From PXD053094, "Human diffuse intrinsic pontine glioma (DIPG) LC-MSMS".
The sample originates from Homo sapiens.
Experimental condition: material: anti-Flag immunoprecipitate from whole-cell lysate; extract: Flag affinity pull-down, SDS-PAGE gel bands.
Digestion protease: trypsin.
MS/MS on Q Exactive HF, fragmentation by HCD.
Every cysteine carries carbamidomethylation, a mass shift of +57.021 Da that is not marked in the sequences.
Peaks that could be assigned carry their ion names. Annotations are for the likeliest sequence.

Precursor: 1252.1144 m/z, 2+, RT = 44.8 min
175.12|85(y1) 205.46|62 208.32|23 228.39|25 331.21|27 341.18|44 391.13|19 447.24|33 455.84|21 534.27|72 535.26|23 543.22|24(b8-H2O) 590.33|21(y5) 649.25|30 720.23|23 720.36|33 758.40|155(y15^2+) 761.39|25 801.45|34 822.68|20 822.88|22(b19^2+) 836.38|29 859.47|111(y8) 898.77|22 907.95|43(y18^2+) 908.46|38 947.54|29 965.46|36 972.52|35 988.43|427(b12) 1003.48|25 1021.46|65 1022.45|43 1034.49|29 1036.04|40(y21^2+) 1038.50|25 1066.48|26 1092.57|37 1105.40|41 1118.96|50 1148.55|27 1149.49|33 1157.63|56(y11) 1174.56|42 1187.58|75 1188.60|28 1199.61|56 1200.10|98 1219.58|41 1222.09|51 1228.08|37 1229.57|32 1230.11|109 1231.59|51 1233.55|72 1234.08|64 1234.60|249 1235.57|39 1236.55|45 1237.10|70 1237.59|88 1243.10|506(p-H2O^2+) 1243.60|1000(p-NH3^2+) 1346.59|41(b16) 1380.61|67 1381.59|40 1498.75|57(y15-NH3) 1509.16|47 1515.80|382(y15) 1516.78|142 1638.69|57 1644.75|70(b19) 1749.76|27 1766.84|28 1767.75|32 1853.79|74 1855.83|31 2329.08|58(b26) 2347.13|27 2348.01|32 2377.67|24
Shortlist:
- GSSGGSGAKPSDAASEAARPATSTLNR	fairly confident
Modified residues: none | Chemical formula: C99H167N35O41 | Mass error: +3.3 ppm | Intensity explained: 51% | Bonds covered: 7 of 26 | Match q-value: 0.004 | Species: Homo sapiens | Precursor neutral mass: 2502.214 Da | Residues the ladder does not order: G1-S6, G7-K9, P10-D12, A13-E16, A17-R19, P20-T22, S23-N26